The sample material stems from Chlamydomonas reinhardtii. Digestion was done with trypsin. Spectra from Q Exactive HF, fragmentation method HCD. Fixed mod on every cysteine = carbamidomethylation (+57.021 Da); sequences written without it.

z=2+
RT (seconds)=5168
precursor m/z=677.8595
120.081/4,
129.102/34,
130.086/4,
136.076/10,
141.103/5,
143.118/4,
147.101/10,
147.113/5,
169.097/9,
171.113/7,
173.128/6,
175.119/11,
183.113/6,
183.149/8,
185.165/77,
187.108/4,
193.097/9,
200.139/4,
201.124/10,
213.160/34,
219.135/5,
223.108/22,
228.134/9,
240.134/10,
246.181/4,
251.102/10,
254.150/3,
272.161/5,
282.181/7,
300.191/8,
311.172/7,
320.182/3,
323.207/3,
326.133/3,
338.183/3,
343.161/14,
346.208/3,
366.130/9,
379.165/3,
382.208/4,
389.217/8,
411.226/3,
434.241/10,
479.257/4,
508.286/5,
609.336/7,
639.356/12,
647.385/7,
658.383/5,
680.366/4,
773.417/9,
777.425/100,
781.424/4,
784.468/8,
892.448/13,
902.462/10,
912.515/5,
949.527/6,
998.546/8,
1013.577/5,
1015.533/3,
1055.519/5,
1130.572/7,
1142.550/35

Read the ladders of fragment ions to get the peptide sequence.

A neutral mass of 1353.704 Da follows from the precursor at m/z 677.8595 with charge 2+.

y series | from C-terminus | start H2O + H+ (19.018):
y1 175.119: +156.101 = R
y2 338.183: +163.064 = Y
y4 508.286: +170.103 = a gap, perhaps A + V, or G + L/I
y5 609.336: +101.050 = T
y6 680.366: +71.030 = A
y7 777.425: +97.059 = P
y8 892.448: +115.023 = D
y9 1055.519: +163.071 = Y
y10 1142.550: +87.031 = S
Subtract the last y ion from the whole peptide (MH+): 212.16 = a gap, perhaps L/I + V

b series, N-terminal end first, starting from the mass of a proton (1.007):
b2 213.160: +212.153 = a gap, perhaps L/I + V
b3 300.191: +87.031 = S

That gives <212.153>SYDPAT<170.103>YR; these steps do not settle the rest.

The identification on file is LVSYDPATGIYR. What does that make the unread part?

LV weighs 212.152, for the gap of 212.153.
GI weighs 170.106, for the gap of 170.103.
The peptide's calculated mass is 1353.693 Da.

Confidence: 90%
Peak assignments: 136.076 (Imm-Y), 141.103 (internal-PA-CO), 143.118 (internal-GI-CO), 169.097 (internal-PA), 171.113 (internal-GI), 175.119 (y1), 185.165 (a2), 187.108 (internal-VS), 213.160 (b2), 223.108 (internal-SY-CO), 251.102 (internal-SY), 254.150 (internal-TGI-H2O), 272.161 (internal-TGI), 282.181 (b3-H2O), 300.191 (b3), 338.183 (y2), 366.130 (internal-SYD), 389.217 (y7++), 434.241 (y3-NH3), 508.286 (y4), 609.336 (y5), 680.366 (y6), 777.425 (y7), 892.448 (y8), 1055.519 (y9), 1142.550 (y10)